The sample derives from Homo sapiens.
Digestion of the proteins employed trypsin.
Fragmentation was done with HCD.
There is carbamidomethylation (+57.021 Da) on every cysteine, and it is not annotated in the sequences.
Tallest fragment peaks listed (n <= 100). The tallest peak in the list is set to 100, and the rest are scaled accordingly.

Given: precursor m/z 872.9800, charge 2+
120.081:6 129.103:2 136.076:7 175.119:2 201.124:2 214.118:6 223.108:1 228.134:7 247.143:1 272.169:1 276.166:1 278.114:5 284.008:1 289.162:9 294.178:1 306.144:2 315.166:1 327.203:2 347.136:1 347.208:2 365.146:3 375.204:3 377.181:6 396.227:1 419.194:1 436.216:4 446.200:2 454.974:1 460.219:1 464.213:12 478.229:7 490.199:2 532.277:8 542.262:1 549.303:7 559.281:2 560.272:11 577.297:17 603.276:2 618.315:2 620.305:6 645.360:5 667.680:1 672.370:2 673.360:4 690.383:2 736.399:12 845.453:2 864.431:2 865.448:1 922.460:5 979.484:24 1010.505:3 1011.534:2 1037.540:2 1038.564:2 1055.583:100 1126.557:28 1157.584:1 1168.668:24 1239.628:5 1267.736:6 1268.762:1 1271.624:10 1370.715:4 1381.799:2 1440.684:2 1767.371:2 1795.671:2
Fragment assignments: 136.076 (Y immonium), 175.119 (y1), 201.124 (b2), 214.118 (internal-NV), 228.134 (internal-LN), 278.114 (internal-YN), 289.162 (y2), 327.203 (internal-NVI), 347.136 (internal-SYN-H2O), 365.146 (internal-SYN), 377.181 (internal-YNV), 460.219 (b4-H2O), 464.213 (internal-SYNV), 478.229 (b4), 549.303 (a5), 560.272 (b5-NH3), 577.297 (b5), 618.315 (y5), 672.370 (b6-H2O), 673.360 (b6-NH3), 690.383 (b6), 845.453 (y7), 1038.564 (y9-NH3), 1055.583 (y9), 1168.668 (y10), 1267.736 (y11)
Top hit: LSYNVIPLNLTLDNR
Confidence: confident
Modified residues: none
Formula: C78H129N21O24
Theoretical neutral mass: 1743.9519 Da
Share of listed intensity explained: 60%
Backbone bonds with an ion: 8 of 14
From protein: Gamma-aminobutyric acid receptor subunit beta-2 (GABRB2, P47870)